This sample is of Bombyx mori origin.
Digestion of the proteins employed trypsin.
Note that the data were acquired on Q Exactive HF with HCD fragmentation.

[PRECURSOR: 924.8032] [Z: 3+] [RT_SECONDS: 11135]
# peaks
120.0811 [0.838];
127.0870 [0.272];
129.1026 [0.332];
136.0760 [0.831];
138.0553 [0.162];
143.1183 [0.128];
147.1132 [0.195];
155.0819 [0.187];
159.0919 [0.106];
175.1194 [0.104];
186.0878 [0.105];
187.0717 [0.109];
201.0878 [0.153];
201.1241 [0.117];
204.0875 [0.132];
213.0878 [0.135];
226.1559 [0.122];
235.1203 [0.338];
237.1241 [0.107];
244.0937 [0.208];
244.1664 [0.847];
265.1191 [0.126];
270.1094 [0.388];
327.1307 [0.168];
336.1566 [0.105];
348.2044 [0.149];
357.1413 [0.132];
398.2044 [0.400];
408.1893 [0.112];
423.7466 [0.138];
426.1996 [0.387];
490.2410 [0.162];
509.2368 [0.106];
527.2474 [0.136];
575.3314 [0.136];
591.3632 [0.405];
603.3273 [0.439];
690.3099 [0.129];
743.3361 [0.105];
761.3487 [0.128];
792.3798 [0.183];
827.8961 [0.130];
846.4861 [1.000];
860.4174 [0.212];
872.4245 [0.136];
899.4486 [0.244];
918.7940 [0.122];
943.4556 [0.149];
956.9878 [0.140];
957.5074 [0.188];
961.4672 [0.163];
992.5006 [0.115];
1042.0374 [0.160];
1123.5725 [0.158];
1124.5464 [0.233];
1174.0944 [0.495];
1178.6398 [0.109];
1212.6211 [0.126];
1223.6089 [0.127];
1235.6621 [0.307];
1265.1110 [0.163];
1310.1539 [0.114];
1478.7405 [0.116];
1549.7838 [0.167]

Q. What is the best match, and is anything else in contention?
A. GPDGVTYAVTYVANEGGFQPSAPHIPK (confidence 95%)

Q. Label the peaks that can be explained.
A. 120.0811 [immonium F], 127.0870 [a2], 129.1026 [y1-H2O], 136.0760 [immonium Y], 147.1132 [y1], 155.0819 [b2], 186.0878 [int(AN)], 187.0717 [int(EG)], 201.1241 [int(VT)], 213.0878 [int(PD)], 226.1559 [y2-H2O], 235.1203 [int(PH)], 237.1241 [int(TY-CO)], 244.0937 [int(NE)], 244.1664 [y2], 265.1191 [int(TY)], 270.1094 [b3], 327.1307 [b4], 336.1566 [int(TYA)], 348.2044 [int(PHI)], 398.2044 [a5], 408.1893 [b5-H2O], 423.7466 [y8++], 426.1996 [b5], 490.2410 [int(PSAPH)], 509.2368 [b6-H2O], 527.2474 [b6], 591.3632 [y5], 603.3273 [int(PSAPHI)], 690.3099 [b7], 743.3361 [b8-H2O], 761.3487 [b8], 846.4861 [y8], 860.4174 [b9], 918.7940 [p-H2O+++], 943.4556 [b10-H2O], 956.9878 [y18++], 961.4672 [b10], 1042.0374 [y20++], 1123.5725 [y21++], 1174.0944 [y22++], 1178.6398 [y11], 1223.6089 [b12], 1235.6621 [y12], 1265.1110 [b25++], 1478.7405 [y14], 1549.7838 [y15]

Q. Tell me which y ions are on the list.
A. y1, y2, y5, y8, y11, y12, y14, y15, y18, y20, y21 and y22.

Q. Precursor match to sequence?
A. Compared with the calculated m/z (924.7924), the error amounts to +11.6 ppm.